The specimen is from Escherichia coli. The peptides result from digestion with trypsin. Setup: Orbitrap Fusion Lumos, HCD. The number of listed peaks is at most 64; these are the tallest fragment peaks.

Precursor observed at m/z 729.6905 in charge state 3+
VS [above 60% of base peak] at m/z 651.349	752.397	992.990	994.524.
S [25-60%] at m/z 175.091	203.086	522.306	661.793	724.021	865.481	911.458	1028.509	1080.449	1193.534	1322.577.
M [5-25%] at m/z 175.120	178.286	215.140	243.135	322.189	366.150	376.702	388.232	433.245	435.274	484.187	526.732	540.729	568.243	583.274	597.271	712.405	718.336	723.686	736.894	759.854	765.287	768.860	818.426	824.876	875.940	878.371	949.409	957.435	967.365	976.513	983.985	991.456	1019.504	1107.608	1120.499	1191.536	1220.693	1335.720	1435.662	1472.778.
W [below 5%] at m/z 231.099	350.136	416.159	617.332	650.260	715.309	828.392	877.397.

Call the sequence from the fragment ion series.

The precursor is at m/z 729.6905, its charge is 3+, and its neutral mass is 2186.050 Da.

In the y series, reading runs from the C-terminus and begins at water plus a proton (19.018):
y1 175.120: +156.102 = R
y2 322.189: +147.069 = F
y3 435.274: +113.085 = L/I
y4 522.306: +87.032 = S
y5 651.349: +129.043 = E
y6 752.397: +101.048 = T
y7 865.481: +113.084 = L/I
y8 994.524: +129.043 = E
y9 1107.608: +113.084 = L/I
y10 1220.693: +113.085 = L/I
y11 1335.720: +115.027 = D
y12 1472.778: +137.058 = H
Between the last y ion and the whole peptide (MH+): 714.28 = an unread stretch

From the N-terminus, the b series, with one proton (1.007) as its origin:
b2 203.086: +202.079 = perhaps A + M, or D + S, or T + T (order unknown)
b3 366.150: +163.064 = Y
b? 967.365: +601.215 = an unread stretch
b? 1080.449: +113.084 = L/I
b? 1193.534: +113.085 = L/I
b? 1322.577: +129.043 = E
b? 1435.662: +113.085 = L/I

The complement of y 1472.778 lies 349.14 from b 366.150: perhaps W + Y (order unknown)

Result: [gap 202.079]Y[gap 349.14]HDLLELTESLFR, incomplete where a mass is shown. Leu and Ile weigh the same, so both are written L.

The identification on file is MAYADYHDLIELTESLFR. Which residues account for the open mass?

- MA: calculated 202.078, observed 202.079
- ADY: calculated 349.127, observed 349.14
Calculated mass 2186.035 Da; observed 2186.050 Da.

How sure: firm
Fragment matches:
mz,ion
175.12,y1
322.19,y2
435.27,y3
522.31,y4
651.35,y5
752.40,y6
376.70,y6^2
865.48,y7
433.25,y7^2
994.52,y8
1107.61,y9
1220.69,y10
1335.72,y11
1472.78,y12
736.89,y12^2
818.43,y13^2
875.94,y14^2
911.46,y15^2
992.99,y16^2
1028.51,y17^2
203.09,b2
366.15,b3
967.37,b8
484.19,b8^2
1080.45,b9
540.73,b9^2
1193.53,b10
597.27,b10^2
1322.58,b11
661.79,b11^2
1435.66,b12
718.34,b12^2
768.86,b13^2
976.51,y8-H2O
983.99,y16-H2O^2
1019.50,y17-H2O^2
759.85,b13-H2O^2
175.09,a2
723.69,parent-H2O^3
724.02,parent-NH3^3
215.14,LT internal
231.10,TE internal
243.14,IE internal
350.14,YAD internal
416.16,DYH internal